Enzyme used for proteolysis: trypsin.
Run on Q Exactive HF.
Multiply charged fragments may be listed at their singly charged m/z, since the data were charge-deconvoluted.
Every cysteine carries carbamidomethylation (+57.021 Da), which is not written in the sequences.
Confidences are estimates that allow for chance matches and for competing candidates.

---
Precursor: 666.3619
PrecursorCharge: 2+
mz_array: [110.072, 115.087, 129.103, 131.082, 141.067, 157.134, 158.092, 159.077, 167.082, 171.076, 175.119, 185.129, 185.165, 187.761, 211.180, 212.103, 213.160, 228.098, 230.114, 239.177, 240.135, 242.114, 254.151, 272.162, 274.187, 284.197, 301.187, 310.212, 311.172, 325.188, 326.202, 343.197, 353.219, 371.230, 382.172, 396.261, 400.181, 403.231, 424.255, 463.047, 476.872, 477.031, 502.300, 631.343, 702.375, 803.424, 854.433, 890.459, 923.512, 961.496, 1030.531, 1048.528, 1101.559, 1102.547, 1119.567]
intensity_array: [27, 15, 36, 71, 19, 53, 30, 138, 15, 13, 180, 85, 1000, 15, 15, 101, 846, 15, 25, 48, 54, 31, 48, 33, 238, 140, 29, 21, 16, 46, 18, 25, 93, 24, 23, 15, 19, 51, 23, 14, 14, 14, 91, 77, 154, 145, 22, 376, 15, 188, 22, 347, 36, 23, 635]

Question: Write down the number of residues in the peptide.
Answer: Residues: 13.

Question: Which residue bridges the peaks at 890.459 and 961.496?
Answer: The spacing of 71.037 matches alanine (A), whose residue mass is 71.037.

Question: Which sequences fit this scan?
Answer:
  VLASASTAEVEVR (99%)

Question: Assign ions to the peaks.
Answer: 131.082 = int(AS-CO), 141.067 = int(AS-H2O), 157.134 = int(LA-CO), 158.092 = y1-NH3, 159.077 = int(AS), 175.119 = y1, 185.129 = int(LA), 185.165 = a2, 212.103 = int(ASA-H2O), 213.160 = b2, 230.114 = int(ASA), 254.151 = int(LAS-H2O), 272.162 = int(LAS), 274.187 = y2, 284.197 = b3, 343.197 = int(LASA), 353.219 = b4-H2O, 371.230 = b4, 403.231 = y3, 424.255 = b5-H2O, 502.300 = y4, 631.343 = y5, 702.375 = y6, 803.424 = y7, 890.459 = y8, 961.496 = y9, 1048.528 = y10, 1101.559 = y11-H2O, 1102.547 = y11-NH3, 1119.567 = y11